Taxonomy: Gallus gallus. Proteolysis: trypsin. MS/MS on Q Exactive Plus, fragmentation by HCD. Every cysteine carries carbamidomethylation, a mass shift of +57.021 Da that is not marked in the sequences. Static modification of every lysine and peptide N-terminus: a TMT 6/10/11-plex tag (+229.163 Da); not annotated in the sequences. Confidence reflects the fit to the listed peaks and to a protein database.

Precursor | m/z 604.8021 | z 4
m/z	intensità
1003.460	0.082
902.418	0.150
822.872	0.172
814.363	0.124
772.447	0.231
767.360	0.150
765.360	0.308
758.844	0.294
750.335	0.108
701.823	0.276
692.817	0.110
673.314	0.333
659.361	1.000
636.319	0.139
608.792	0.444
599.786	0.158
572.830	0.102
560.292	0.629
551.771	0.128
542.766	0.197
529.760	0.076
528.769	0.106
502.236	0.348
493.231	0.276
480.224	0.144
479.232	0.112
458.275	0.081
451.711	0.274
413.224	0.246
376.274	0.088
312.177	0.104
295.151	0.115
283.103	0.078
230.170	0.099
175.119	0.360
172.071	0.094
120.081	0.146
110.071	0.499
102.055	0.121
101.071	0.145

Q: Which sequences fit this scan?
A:
- NYEEHTVNEGNQIVFTHR - high

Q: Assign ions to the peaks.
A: 659.361 -> y5 | 560.292 -> y4 | 110.071 -> imm. H | 608.792 -> b8^2 | 175.119 -> y1 | 502.236 -> b6^2 | 673.314 -> b9^2 | 765.360 -> b4 | 758.844 -> b11^2 | 493.231 -> b6-H2O^2 | 701.823 -> b10^2 | 451.711 -> b5^2 | 413.224 -> y3 | 772.447 -> y6 | 542.766 -> b7-H2O^2 | 822.872 -> b12^2 | 599.786 -> b8-H2O^2 | 902.418 -> b5 | 120.081 -> imm. F | 101.071 -> imm. Q | 636.319 -> b3 | 551.771 -> b7^2 | 814.363 -> b12-NH3^2 | 102.055 -> imm. E | 295.151 -> y2-NH3 | 692.817 -> b10-H2O^2 | 750.335 -> b11-NH3^2 | 312.177 -> y2 | 230.170 -> whole tag | 172.071 -> GN internal | 1003.460 -> b6

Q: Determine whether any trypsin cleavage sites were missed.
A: None present.